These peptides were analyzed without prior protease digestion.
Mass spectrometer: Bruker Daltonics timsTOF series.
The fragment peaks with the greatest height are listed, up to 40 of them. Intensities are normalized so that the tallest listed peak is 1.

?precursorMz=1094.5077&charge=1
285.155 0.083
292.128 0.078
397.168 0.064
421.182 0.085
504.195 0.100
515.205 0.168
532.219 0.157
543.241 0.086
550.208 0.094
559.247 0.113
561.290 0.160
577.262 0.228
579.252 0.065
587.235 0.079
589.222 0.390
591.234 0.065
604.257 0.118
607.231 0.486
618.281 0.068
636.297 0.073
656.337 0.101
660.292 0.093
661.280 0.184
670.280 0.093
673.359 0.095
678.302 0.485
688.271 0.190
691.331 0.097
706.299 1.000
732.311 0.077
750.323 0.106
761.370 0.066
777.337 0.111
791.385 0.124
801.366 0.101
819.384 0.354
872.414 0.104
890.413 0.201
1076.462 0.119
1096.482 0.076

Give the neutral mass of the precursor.
(m/z − 1.00728) × 1 = 1093.500 Da.

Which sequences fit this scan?
EEYQGVIAW
ID confidence: high
Other contenders: n/a

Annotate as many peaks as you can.
285.155 internal QGV
292.128 internal YQ
550.208 b4
589.222 b5-H2O
607.231 b5
656.337 y6-NH3
673.359 y6
678.302 a6
706.299 b6
791.385 a7
801.366 b7-H2O
819.384 b7
872.414 b8-H2O
890.413 b8

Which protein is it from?
ETS domain-containing transcription factor ERF-like (ERFL, A0A1W2PQ73), residues 55 to 63; the same sequence is also encoded elsewhere (other genes: 1).

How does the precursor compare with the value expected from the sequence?
The theoretical value, m/z 1094.5153, yields a relative error of -6.9 ppm.

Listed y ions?
y6.